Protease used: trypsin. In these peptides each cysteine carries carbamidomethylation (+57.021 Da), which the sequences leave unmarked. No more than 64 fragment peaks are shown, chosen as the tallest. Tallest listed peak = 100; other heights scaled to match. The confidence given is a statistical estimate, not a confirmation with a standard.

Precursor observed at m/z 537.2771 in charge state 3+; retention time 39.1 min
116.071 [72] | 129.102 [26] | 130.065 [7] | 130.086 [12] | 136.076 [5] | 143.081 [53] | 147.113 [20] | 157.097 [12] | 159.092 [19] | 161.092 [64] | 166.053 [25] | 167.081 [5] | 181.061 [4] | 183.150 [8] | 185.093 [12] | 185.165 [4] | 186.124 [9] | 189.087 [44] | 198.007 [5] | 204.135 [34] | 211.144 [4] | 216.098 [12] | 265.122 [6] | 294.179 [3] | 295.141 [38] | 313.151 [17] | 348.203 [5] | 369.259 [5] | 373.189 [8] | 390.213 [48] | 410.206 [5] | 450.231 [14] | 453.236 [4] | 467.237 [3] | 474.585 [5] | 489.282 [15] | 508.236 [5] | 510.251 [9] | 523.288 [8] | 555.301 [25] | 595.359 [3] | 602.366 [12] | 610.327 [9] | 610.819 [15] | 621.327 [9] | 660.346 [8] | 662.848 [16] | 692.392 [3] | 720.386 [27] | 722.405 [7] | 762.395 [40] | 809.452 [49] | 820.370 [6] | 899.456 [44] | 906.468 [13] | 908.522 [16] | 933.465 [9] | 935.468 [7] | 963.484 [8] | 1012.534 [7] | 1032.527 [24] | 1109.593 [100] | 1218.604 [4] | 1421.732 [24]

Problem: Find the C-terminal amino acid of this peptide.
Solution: It is lysine (K).

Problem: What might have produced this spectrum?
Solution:
#1 STPSQPIHCIVWGK: 99%

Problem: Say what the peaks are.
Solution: y9 1109.59; a2 161.09; y3 390.21; y7 899.46; b2 189.09; y6 762.40; int PSQ-H2O 295.14; y2 204.14; int PIHCIV 720.39; y1-H2O 129.10; y9^2+ 555.30; y12 1421.73; y1 147.11; imm W 159.09; int PSQ 313.15; y11^2+ 662.85; y4 489.28; y7^2+ 450.23; int PS 185.09; y5 602.37; int SQ 216.10; y1-NH3 130.09; int PS-CO 157.10; y2-H2O 186.12; int HCIV 510.25; int PSQPI 523.29; int PI-CO 183.15; y3-NH3 373.19; int PSQPIH 660.35; y8 1012.53; int PIH 348.20; int PSQP 410.21; y12^3+ 474.59; int PIHC 508.24; int PS-H2O 167.08; int PI 211.14